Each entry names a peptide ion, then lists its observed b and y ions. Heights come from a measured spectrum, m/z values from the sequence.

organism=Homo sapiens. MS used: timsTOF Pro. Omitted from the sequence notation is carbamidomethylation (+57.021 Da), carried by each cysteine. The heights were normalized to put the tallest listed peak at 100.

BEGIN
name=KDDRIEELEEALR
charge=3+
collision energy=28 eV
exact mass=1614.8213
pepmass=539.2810
244.129 [22.78] b_2 / 258.132 [23.17] b_4²⁺ / 288.203 [39.77] y_2 / 359.156 [13.51] b_3 / 359.240 [18.92] y_3 / 379.196 [32.42] b_6²⁺ / 430.230 [21.24] y_7²⁺ / 443.717 [28.56] b_7²⁺ /
488.283 [58.30] y_4 / 500.259 [62.55] b_8²⁺ / 515.257 [8.88] b_4 / 564.780 [17.76] b_9²⁺ / 617.325 [54.83] y_5 / 629.302 [34.38] b_10²⁺ / 629.344 [35.52] y_10²⁺ / 686.857 [36.30] y_11²⁺ /
730.409 [40.92] y_6 / 744.370 [100.00] y_12²⁺ / 757.384 [4.25] b_6 / 859.452 [14.67] y_7 / 886.427 [3.86] b_7 / 988.495 [21.62] y_8 / 999.511 [15.83] b_8 / 1101.579 [37.06] y_9 /
1128.553 [11.20] b_9
END

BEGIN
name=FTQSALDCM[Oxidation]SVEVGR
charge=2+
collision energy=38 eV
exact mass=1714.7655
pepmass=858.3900
232.140 [41.26] y_2 / 331.209 [61.91] y_3 / 377.182 [49.19] b_3 / 460.251 [88.87] y_4 / 464.214 [100.00] b_4 / 535.251 [87.30] b_5 / 559.320 [93.65] y_5 / 646.352 [71.44] y_6 /
648.335 [49.19] b_6 / 763.362 [60.30] b_7 / 793.387 [95.21] y_7 / 953.418 [44.43] y_8 / 1068.445 [98.39] y_9 / 1070.428 [76.17] b_9 / 1181.529 [60.30] y_10 / 1252.566 [33.33] y_11 /
1339.598 [66.65] y_12 / 1385.571 [77.78] b_12 / 1467.657 [41.26] y_13
END

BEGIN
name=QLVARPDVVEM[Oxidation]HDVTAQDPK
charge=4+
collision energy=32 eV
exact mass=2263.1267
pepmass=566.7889
244.166 [52.54] y_2 / 359.193 [29.66] y_3 / 440.256 [100.00] b_8²⁺ / 487.251 [18.64] y_4 / 505.749 [87.30] y_9²⁺ / 558.288 [78.81] y_5 / 568.357 [45.75] b_5 / 579.266 [39.82] y_10²⁺ /
659.336 [53.37] y_6 / 696.359 [55.08] b_12²⁺ / 758.404 [47.46] y_7 / 873.431 [26.27] y_8
END

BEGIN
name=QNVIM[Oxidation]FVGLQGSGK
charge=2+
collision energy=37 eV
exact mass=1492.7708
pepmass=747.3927
243.109 [34.40] b_2 / 291.166 [14.65] y_3 / 342.177 [35.03] b_3 / 348.188 [21.66] y_4 / 455.261 [14.65] b_4 / 476.246 [38.84] y_5 / 589.330 [100.00] y_6 / 602.297 [19.75] b_5 /
646.352 [46.51] y_7 / 745.420 [45.85] y_8 / 892.489 [43.31] y_9 / 1039.524 [15.28] y_10
END

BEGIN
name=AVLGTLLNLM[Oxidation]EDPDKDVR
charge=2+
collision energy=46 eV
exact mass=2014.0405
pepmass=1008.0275
274.187 [79.98] y_2 / 341.218 [100.00] b_4 / 389.214 [47.07] y_3 / 442.266 [57.67] b_5 / 517.309 [89.40] y_4 / 555.350 [30.59] b_6 / 632.336 [62.35] y_5 / 668.434 [72.95] b_7 /
729.389 [60.01] y_6 / 782.477 [44.70] b_8 / 844.416 [31.76] y_7 / 895.561 [81.15] b_9 / 973.458 [23.54] y_8 / 1042.597 [83.54] b_10 / 1120.494 [24.71] y_9 / 1233.578 [52.93] y_10 /
1286.666 [67.04] b_12 / 1347.621 [12.94] y_11 / 1460.705 [14.12] y_12 / 1674.837 [12.94] y_14
END

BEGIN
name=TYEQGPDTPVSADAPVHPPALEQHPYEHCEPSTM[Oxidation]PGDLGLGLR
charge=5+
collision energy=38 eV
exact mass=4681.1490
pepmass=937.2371
265.118 [100.00] b_2 / 314.711 [82.71] y_6²⁺ / 345.224 [29.81] y_3 / 394.161 [66.36] b_3 / 449.261 [59.62] y_9²⁺ / 515.330 [48.07] y_5 / 522.219 [21.15] b_4 / 522.779 [49.05] y_10²⁺ /
579.241 [38.45] b_5 / 628.414 [45.19] y_6 / 665.345 [49.05] y_13²⁺ / 743.441 [70.21] y_7 / 791.321 [27.88] b_7 / 800.462 [54.79] y_8 / 883.405 [50.98] b_17²⁺ / 892.368 [37.50] b_8 /
897.515 [25.00] y_9 / 942.933 [59.62] y_17²⁺ / 1044.551 [27.88] y_10 / 1072.991 [28.86] y_19²⁺ / 1088.490 [24.04] b_10 / 1232.630 [24.04] y_12 / 1361.586 [83.64] b_13
END

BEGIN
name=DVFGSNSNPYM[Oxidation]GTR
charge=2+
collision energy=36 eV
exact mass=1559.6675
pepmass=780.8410
276.167 [100.00] y_2 / 333.188 [89.60] y_3 / 362.171 [32.47] b_3 / 419.193 [59.72] b_4 / 480.223 [36.35] y_4 / 506.225 [57.13] b_5 / 620.267 [14.28] b_6 / 707.299 [14.28] b_7 /
740.340 [87.01] y_6 / 854.383 [75.34] y_7 / 941.415 [18.18] y_8 / 1055.458 [62.35] y_9 / 1081.458 [31.18] b_10 / 1142.490 [75.34] y_10 / 1199.511 [53.22] y_11 / 1346.579 [55.86] y_12
END

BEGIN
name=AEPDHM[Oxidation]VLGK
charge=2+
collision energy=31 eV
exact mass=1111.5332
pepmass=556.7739
201.087 [100.00] b_2 / 317.218 [37.01] y_3 / 416.287 [72.02] y_4 / 550.226 [52.98] b_5 / 563.322 [54.00] y_5 / 697.261 [52.98] b_6 / 700.381 [74.02] y_6 / 796.329 [60.01] b_7 /
815.408 [66.99] y_7 / 909.413 [58.01] b_8 / 912.461 [72.02] y_8
END

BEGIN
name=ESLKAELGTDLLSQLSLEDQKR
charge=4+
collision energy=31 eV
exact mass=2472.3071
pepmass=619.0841
303.214 [47.75] y_2 / 330.166 [61.28] b_3 / 338.175 [41.94] y_5²⁺ / 431.272 [54.83] y_3 / 438.233 [23.23] y_7²⁺ / 494.775 [35.47] y_8²⁺ / 529.298 [38.72] b_5 / 546.299 [53.56] y_4 /
558.804 [58.06] y_9²⁺ / 579.306 [50.98] b_11²⁺ / 602.320 [100.00] y_10²⁺ / 658.341 [41.94] b_6 / 658.862 [72.27] y_11²⁺ / 675.342 [47.75] y_5 / 679.364 [36.77] b_13²⁺ / 715.404 [52.25] y_12²⁺ /
771.425 [6.45] b_7 / 772.918 [42.58] y_13²⁺ / 788.426 [43.87] y_6 / 823.441 [30.32] y_14²⁺ / 828.446 [23.23] b_8 / 875.458 [64.50] y_7 / 988.542 [47.75] y_8 / 1044.521 [46.46] b_10 /
1116.601 [18.71] y_9 / 1157.605 [27.73] b_11 / 1203.633 [28.39] y_10 / 1316.717 [17.42] y_11
END

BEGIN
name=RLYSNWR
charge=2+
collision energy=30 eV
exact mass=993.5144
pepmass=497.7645
270.192 [17.92] b_2 / 361.198 [15.49] y_2 / 433.256 [12.59] b_3 / 475.241 [21.79] y_3 / 520.288 [18.64] b_4 / 562.273 [25.17] y_4 / 634.331 [61.52] b_5 / 725.337 [100.00] y_5 /
820.410 [21.07] b_6 / 838.421 [40.92] y_6
END